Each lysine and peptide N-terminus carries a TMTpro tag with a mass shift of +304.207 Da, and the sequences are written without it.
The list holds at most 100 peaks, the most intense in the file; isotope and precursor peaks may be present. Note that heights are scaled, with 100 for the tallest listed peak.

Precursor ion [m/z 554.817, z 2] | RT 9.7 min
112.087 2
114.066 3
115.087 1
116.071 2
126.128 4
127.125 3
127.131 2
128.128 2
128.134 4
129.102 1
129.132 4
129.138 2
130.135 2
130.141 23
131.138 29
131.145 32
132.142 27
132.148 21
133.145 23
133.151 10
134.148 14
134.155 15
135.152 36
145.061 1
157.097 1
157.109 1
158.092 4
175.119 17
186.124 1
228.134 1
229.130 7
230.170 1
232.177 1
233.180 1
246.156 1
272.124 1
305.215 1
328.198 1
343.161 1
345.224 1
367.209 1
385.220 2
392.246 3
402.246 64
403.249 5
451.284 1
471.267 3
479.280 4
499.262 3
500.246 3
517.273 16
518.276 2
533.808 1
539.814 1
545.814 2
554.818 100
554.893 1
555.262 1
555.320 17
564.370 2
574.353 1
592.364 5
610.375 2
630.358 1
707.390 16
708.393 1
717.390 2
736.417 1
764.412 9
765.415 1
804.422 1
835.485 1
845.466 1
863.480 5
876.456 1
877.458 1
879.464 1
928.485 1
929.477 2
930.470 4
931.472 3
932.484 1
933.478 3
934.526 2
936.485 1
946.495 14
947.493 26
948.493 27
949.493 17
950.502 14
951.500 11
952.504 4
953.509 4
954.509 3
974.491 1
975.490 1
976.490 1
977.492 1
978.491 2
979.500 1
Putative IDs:
  SSIN(+0.98)GVAR, 0.99
Modified residues: deamidation on N4
Protein: Methylcrotonoyl-CoA carboxylase subunit alpha, mitochondrial (Mccc1, Q99MR8)
Residues whose order the peaks leave open: none
Annotation: 112.087: Imm-R-NH3; 126.128: reporter; 127.125: reporter; 127.131: reporter; 128.128: reporter; 128.134: reporter; 129.102: internal GV-CO; 129.132: reporter; 129.138: reporter; 130.135: reporter; 130.141: reporter; 131.138: reporter; 131.145: reporter; 132.142: reporter; 132.148: reporter; 133.145: reporter; 133.151: reporter; 134.148: reporter; 134.155: reporter; 135.152: reporter; 157.097: internal GV; 157.109: y(1)-H2O; 158.092: y(1)-NH3; 175.119: y(1); 228.134: internal GVA; 229.130: y(2)-NH3; 246.156: y(2); 272.124: internal N(+0.98)GV; 305.215: intact tag; 328.198: y(3)-NH3; 343.161: internal N(+0.98)GVA; 345.224: y(3); 385.220: y(4)-NH3; 392.246: b(1); 402.246: y(4); 403.249: y(4) M+1; 451.284: a(2); 479.280: b(2); 500.246: y(5)-NH3; 517.273: y(5); 518.276: y(5) M+1; 545.814: prec-H2O^2; 554.818: prec^2; 555.320: prec^2 M+1; 564.370: a(3); 574.353: b(3)-H2O; 592.364: b(3); 630.358: y(6); 707.390: b(4); 708.393: b(4) M+1; 717.390: y(7); 736.417: a(5); 764.412: b(5); 765.415: b(5) M+1; 835.485: a(6); 845.466: b(6)-H2O; 863.480: b(6); 934.526: b(7)

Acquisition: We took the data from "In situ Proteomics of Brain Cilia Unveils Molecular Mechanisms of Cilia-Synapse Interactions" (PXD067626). Taxonomy: Mus musculus. Recorded for this sample: extract: streptavidin-enriched biotinylated proteins; fraction: fraction 3. Cleaved with trypsin. Fragmentation mode: HCD.